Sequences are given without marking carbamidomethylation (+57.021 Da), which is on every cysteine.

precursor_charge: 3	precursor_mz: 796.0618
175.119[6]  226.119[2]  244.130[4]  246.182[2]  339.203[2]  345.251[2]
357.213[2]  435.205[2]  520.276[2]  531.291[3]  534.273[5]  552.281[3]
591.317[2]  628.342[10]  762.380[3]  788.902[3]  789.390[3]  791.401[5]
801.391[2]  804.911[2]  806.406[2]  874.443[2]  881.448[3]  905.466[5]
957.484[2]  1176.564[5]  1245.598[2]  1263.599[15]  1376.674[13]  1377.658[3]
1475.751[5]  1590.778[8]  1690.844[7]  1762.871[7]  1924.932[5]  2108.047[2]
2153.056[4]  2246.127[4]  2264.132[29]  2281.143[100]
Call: no peptide assigned
Observed mass: 2385.164 Da

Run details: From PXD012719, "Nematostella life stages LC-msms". Source species: Nematostella vectensis. The digesting enzyme was trypsin. The instrument in this experiment was Q Exactive. The software merged each recognised isotope cluster into one peak at charge 1.